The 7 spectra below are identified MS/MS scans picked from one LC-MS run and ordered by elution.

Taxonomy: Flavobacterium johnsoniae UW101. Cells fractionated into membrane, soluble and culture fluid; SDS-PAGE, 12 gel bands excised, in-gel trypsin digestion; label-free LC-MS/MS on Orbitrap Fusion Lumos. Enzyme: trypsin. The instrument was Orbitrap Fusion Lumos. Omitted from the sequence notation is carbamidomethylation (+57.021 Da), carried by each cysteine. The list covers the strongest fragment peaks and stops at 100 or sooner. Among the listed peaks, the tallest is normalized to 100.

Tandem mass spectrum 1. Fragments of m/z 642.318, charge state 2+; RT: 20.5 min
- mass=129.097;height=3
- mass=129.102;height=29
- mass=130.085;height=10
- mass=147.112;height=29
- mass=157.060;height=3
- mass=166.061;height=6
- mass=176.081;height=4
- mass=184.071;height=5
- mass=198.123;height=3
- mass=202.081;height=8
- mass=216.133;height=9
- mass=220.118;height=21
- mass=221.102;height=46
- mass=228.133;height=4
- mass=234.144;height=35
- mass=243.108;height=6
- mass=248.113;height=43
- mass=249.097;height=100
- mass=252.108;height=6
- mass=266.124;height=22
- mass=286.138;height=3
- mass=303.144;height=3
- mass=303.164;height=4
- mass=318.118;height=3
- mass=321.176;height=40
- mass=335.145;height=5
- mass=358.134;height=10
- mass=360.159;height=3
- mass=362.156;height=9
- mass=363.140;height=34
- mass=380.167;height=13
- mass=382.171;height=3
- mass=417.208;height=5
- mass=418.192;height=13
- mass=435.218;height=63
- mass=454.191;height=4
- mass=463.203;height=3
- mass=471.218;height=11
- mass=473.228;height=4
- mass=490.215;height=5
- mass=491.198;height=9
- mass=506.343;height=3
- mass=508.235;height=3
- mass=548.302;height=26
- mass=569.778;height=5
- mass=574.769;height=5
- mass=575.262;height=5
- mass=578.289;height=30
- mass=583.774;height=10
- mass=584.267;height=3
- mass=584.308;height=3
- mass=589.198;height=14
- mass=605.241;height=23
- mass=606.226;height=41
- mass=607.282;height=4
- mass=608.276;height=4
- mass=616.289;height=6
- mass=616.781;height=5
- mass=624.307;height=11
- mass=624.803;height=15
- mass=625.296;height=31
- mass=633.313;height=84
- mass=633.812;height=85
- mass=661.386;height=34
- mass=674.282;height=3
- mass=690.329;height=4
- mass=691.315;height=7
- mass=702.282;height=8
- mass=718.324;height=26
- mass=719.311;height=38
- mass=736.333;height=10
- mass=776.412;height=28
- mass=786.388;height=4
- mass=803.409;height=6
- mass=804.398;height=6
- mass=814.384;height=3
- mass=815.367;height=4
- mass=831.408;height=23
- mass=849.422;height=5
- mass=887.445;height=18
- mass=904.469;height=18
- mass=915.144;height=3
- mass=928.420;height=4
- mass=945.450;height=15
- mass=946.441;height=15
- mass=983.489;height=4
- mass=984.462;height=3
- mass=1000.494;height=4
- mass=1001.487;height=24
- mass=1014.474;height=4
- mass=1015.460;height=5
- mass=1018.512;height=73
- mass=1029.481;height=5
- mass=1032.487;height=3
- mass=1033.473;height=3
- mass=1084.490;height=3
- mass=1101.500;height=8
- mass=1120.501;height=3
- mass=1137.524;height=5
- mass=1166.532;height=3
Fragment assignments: 147.112: y1; 234.144: y2; 321.176: y3; 435.218: y4; 548.302: y5; 661.386: y6; 776.412: y7; 904.469: y8; 1018.512: y9; 578.289: y10 2+; 266.124: b2; 380.167: b3; 736.333: b6; 849.422: b7; 1137.524: b10; 129.102: y1-H2O; 130.085: y1-NH3; 216.133: y2-H2O; 303.164: y3-H2O; 417.208: y4-H2O; 418.192: y4-NH3; 887.445: y8-NH3; 1000.494: y9-H2O; 1001.487: y9-NH3; 569.778: y10-NH3 2+; 248.113: b2-H2O; 249.097: b2-NH3; 362.156: b3-H2O; 363.140: b3-NH3; 490.215: b4-H2O; 491.198: b4-NH3; 605.241: b5-H2O; 606.226: b5-NH3; 718.324: b6-H2O; 719.311: b6-NH3; 360.159: b6-NH3 2+; 831.408: b7-H2O; 945.450: b8-H2O; 946.441: b8-NH3; 473.228: b8-H2O 2+; 1032.487: b9-H2O; 1033.473: b9-NH3; 1120.501: b10-NH3; 633.313: precursor-H2O 2+; 633.812: precursor-NH3 2+; 184.071: internal-NS-H2O; 202.081: internal-NS; 228.133: internal-IN; 243.108: internal-NQ; 252.108: internal-HN; 358.134: internal-NQD; 471.218: internal-NQDL
Call: QHNQDLINSSK
Confidence: very high

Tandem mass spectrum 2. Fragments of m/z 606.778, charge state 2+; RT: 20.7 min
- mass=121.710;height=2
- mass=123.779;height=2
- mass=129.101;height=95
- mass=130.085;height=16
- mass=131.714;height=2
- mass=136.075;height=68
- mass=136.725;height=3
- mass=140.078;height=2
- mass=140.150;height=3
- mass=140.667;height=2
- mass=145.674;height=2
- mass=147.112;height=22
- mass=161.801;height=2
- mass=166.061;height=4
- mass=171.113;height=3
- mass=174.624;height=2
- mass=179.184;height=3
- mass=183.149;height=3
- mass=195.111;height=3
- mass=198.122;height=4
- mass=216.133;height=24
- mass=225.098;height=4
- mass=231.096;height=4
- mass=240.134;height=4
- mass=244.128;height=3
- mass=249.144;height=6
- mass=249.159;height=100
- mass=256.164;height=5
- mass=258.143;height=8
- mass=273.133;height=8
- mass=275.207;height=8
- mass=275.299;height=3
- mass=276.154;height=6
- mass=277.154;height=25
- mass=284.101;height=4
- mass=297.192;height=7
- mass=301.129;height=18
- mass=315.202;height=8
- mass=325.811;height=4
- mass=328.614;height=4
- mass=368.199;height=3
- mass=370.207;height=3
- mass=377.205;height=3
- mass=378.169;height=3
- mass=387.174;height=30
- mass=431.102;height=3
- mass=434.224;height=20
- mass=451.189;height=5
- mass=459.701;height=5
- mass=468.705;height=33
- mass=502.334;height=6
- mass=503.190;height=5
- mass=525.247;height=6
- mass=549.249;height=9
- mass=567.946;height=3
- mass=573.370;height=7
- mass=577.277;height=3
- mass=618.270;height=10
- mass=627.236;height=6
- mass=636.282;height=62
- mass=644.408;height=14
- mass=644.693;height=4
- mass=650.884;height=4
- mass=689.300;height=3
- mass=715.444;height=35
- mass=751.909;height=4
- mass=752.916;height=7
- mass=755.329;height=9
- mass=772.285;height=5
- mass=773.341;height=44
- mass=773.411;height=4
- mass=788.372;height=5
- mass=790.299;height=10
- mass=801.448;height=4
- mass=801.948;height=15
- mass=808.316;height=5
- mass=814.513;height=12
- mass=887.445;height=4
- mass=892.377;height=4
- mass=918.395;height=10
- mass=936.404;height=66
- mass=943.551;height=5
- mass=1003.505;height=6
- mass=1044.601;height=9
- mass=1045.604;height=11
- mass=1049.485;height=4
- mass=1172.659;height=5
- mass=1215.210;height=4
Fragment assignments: 147.112: y1; 276.154: y2; 377.205: y3; 434.224: y4; 549.249: y5; 636.282: y6; 773.341: y7; 387.174: y7 2+; 936.404: y8; 468.705: y8 2+; 1049.485: y9; 525.247: y9 2+; 277.154: b2; 577.277: b4; 129.101: y1-H2O; 130.085: y1-NH3; 258.143: y2-H2O; 618.270: y6-H2O; 755.329: y7-H2O; 378.169: y7-H2O 2+; 918.395: y8-H2O; 459.701: y8-H2O 2+; 249.159: a2; 225.098: internal-HS; 231.096: internal-TE; 273.133: internal-YH-CO; 301.129: internal-YH; 503.190: internal-YHSD; 136.075: Imm-Y
Call: YIYHSDGTEK
Confidence: very high

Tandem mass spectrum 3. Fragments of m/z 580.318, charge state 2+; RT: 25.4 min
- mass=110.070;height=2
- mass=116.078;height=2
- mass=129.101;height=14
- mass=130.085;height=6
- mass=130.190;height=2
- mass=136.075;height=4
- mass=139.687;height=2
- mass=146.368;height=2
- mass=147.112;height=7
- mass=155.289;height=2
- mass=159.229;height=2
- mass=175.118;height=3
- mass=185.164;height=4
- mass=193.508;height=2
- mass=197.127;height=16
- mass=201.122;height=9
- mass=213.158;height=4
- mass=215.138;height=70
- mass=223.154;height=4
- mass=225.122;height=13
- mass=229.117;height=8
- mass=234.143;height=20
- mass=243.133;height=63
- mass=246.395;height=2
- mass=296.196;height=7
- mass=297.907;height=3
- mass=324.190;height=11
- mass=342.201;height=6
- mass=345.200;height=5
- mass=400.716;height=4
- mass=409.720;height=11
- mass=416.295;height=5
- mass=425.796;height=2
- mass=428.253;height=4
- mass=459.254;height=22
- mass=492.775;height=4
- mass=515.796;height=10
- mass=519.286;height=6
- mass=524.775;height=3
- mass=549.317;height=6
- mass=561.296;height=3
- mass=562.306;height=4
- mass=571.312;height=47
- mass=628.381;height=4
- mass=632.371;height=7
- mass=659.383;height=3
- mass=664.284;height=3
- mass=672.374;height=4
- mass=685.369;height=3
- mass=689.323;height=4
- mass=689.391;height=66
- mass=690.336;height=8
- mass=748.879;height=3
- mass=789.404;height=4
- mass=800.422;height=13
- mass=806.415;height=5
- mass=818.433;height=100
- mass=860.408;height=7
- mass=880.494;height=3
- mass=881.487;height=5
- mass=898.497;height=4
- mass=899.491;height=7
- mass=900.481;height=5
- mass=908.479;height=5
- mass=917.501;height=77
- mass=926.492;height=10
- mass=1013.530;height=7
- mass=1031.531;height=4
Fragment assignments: 147.112: y1; 234.143: y2; 519.286: y4; 632.371: y5; 689.391: y6; 345.200: y6 2+; 818.433: y7; 409.720: y7 2+; 917.501: y8; 459.254: y8 2+; 515.796: y9 2+; 243.133: b2; 342.201: b3; 926.492: b8; 1013.530: b9; 129.101: y1-H2O; 130.085: y1-NH3; 800.422: y7-H2O; 400.716: y7-H2O 2+; 899.491: y8-H2O; 900.481: y8-NH3; 225.122: b2-H2O; 324.190: b3-H2O; 908.479: b8-H2O; 215.138: a2; 898.497: a8; 571.312: precursor-H2O 2+; 185.164: internal-LV-CO; 201.122: internal-VE-CO; 213.158: internal-LV; 229.117: internal-VE
Call: ELVEGLRESK
Confidence: very high

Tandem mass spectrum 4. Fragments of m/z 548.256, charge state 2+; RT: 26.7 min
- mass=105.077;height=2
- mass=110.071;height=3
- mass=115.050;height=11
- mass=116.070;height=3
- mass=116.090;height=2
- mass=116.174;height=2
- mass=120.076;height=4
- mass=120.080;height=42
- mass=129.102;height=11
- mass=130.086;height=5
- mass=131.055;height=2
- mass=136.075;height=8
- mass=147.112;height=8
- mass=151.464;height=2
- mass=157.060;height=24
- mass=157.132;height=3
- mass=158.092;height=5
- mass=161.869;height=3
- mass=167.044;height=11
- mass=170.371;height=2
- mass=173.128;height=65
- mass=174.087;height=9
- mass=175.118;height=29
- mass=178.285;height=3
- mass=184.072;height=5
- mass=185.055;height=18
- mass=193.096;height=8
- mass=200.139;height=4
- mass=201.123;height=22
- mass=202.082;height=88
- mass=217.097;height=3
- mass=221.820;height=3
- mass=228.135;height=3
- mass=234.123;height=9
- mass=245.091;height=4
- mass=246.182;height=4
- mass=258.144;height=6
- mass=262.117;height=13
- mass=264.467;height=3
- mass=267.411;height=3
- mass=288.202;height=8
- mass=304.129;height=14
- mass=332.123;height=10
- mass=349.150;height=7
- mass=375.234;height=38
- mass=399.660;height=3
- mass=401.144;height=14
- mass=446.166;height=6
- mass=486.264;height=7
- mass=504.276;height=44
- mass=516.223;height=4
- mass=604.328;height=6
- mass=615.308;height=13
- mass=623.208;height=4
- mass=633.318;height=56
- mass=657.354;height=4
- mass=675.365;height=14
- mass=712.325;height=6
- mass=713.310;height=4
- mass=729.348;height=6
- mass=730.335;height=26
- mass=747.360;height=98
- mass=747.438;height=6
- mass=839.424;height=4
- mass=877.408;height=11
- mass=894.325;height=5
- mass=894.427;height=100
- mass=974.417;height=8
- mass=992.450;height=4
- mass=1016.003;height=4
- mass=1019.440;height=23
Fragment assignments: 175.118: y1; 288.202: y2; 375.234: y3; 504.276: y4; 633.318: y5; 747.360: y6; 894.427: y7; 202.082: b2; 349.150: b3; 158.092: y1-NH3; 486.264: y4-H2O; 615.308: y5-H2O; 729.348: y6-H2O; 730.335: y6-NH3; 877.408: y7-NH3; 184.072: b2-H2O; 185.055: b2-NH3; 332.123: b3-NH3; 446.166: b4-NH3; 174.087: a2; 173.128: internal-SL-CO; 201.123: internal-SL; 234.123: internal-NF-CO; 262.117: internal-NF; 120.080: Imm-F
Call: SNFNEESLR
Confidence: very high

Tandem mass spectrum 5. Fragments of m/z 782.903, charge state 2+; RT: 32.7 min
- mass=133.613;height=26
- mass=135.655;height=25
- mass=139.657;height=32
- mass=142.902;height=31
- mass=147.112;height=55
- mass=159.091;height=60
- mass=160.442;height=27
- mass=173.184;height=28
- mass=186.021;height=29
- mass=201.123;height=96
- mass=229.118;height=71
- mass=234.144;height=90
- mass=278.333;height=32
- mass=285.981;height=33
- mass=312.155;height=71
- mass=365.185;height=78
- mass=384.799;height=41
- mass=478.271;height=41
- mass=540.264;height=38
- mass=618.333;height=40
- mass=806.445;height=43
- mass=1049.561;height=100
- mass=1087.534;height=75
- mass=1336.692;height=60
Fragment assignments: 147.112: y1; 234.144: y2; 365.185: y3; 478.271: y4; 806.445: y7; 1049.561: y9; 618.333: y10 2+; 1336.692: y11; 229.118: b2; 1087.534: b9; 312.155: b3-H2O; 201.123: a2; 159.091: Imm-W
Call: EVTWDKTQVIMSK
Confidence: very high

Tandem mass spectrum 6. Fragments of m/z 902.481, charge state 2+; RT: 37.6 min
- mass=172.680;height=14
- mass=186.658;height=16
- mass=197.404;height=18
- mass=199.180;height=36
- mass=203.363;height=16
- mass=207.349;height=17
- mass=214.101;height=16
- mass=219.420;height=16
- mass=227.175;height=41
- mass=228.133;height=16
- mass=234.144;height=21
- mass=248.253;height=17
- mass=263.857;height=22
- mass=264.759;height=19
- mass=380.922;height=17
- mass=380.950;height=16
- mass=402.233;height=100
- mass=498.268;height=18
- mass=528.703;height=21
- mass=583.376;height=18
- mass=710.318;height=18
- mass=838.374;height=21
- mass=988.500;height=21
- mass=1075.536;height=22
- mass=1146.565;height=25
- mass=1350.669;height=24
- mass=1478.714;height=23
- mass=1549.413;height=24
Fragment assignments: 234.144: y2; 402.233: y4; 988.500: y10; 1075.536: y11; 1146.565: y12; 1350.669: y14; 1478.714: y16; 227.175: b2; 199.180: a2; 228.133: internal-VGA
Call: LIVGAGFASGNSNTLPASK
Confidence: high

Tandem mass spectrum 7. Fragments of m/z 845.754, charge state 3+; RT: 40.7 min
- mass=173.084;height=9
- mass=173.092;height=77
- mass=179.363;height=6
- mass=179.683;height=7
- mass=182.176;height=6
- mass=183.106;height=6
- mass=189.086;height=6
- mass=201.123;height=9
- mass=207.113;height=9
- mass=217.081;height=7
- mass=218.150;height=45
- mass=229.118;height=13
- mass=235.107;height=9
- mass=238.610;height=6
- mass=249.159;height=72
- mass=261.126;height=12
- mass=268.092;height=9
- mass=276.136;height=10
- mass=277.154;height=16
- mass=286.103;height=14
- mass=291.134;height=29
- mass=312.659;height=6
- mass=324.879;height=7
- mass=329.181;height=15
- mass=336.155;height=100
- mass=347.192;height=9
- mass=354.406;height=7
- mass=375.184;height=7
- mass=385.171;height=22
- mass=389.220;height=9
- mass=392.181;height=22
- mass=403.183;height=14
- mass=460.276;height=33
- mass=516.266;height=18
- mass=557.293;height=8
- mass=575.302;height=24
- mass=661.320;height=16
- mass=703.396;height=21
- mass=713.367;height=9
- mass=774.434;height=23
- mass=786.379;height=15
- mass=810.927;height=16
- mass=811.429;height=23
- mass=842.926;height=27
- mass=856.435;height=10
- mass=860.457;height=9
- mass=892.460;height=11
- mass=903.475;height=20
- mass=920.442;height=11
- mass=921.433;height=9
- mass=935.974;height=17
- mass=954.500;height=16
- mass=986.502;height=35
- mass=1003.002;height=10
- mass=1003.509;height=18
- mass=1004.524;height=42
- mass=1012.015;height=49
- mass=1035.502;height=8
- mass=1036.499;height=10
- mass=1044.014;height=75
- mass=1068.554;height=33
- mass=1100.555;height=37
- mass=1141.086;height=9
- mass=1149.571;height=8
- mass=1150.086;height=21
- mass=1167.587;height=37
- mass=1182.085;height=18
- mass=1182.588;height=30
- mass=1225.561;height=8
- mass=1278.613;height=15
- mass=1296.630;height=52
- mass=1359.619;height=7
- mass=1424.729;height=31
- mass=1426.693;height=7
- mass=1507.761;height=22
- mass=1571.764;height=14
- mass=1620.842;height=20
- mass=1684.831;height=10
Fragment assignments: 218.150: y2; 347.192: y3; 460.276: y4; 575.302: y5; 703.396: y6; 774.434: y7; 903.475: y8; 1004.524: y9; 1167.587: y10; 1296.630: y11; 1424.729: y12; 1571.764: y13; 786.379: y13 2+; 1684.831: y14; 842.926: y14 2+; 892.460: y15 2+; 935.974: y16 2+; 986.502: y17 2+; 1044.014: y18 2+; 1100.555: y19 2+; 1182.085: y20 2+; 173.092: b2; 336.155: b3; 201.123: y2-NH3; 329.181: y3-H2O; 557.293: y5-H2O; 1149.571: y10-H2O; 1278.613: y11-H2O; 1507.761: y13-CH4SO; 1620.842: y14-CH4SO; 810.927: y14-CH4SO 2+; 860.457: y15-CH4SO 2+; 954.500: y17-CH4SO 2+; 1012.015: y18-CH4SO 2+; 1035.502: y18-NH3 2+; 1068.554: y19-CH4SO 2+; 1150.086: y20-CH4SO 2+; 189.086: internal-TS; 207.113: internal-AY-CO; 217.081: internal-DT; 229.118: internal-ID; 235.107: internal-AY; 249.159: internal-YI-CO; 261.126: internal-LM[+15.9949]; 276.136: internal-M[+15.9949]K; 277.154: internal-YI; 389.220: internal-LM[+15.9949]K; 392.181: internal-YID; 403.183: internal-DTSV; 811.429: y14-CH4SO 2+ M+1; 1182.588: y20 2+ M+1
Call: TAYIDTSVLM[+15.9949]KEYTEAKDLEAK
Confidence: very high